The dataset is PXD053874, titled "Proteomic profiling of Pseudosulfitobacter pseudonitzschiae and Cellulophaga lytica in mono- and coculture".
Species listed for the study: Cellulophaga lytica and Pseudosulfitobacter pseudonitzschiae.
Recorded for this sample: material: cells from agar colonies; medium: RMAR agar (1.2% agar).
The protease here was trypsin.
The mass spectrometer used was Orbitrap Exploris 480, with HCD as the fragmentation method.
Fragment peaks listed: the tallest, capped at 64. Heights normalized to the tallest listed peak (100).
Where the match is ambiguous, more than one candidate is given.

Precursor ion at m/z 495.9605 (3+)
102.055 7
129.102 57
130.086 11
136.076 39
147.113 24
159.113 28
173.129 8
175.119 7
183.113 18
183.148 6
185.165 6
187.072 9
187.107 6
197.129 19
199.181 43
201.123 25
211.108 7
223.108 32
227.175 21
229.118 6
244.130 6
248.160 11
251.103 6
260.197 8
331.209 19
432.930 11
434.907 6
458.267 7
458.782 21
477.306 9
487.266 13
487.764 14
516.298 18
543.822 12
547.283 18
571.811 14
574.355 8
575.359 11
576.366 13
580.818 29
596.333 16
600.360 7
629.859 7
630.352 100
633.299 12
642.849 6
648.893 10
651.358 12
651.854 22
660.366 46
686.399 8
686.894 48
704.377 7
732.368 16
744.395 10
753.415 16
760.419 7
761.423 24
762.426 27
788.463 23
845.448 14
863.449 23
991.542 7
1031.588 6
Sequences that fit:
* ILVEDKKLTDGVR | near certain
Modified residues: none | Chemical formula: C65H116N18O21 | Mass error: +2.3 ppm | Explained intensity: 39% | Cleavages seen: 10 of 12 | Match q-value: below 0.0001 | Source protein: Peptidase M16 domain protein (Celly_2535, F0RIK8) | Position in protein: 319-331 | Protein's organism: Cellulophaga lytica | Measured neutral mass: 1484.860 Da
Ion assignments:
102.055 7 immonium E
129.102 57 ?
130.086 11 ?
136.076 39 ?
147.113 24 ?
159.113 28 ?
173.129 8 ?
175.119 7 y1
183.113 18 ?
183.148 6 ?
185.165 6 ?
187.072 9 ?
187.107 6 ?
197.129 19 ?
199.181 43 a2
201.123 25 ?
211.108 7 ?
223.108 32 ?
227.175 21 b2
229.118 6 ?
244.130 6 ?
248.160 11 ?
251.103 6 ?
260.197 8 ?
331.209 19 y3
432.930 11 ?
434.907 6 ?
458.267 7 y12^3+
458.782 21 y8^2+
477.306 9 ?
487.266 13 ?
487.764 14 ?
516.298 18 y9^2+
543.822 12 ?
547.283 18 y5
571.811 14 y10-18^2+
574.355 8 ?
575.359 11 ?
576.366 13 ?
580.818 29 y10^2+
596.333 16 ?
600.360 7 ?
629.859 7 ?
630.352 100 y11^2+
633.299 12 ?
642.849 6 ?
648.893 10 ?
651.358 12 ?
651.854 22 ?
660.366 46 y6
686.399 8 ?
686.894 48 y12^2+
704.377 7 ?
732.368 16 ?
744.395 10 ?
753.415 16 ?
760.419 7 ?
761.423 24 ?
762.426 27 ?
788.463 23 y7
845.448 14 ?
863.449 23 ?
991.542 7 ?
1031.588 6 y9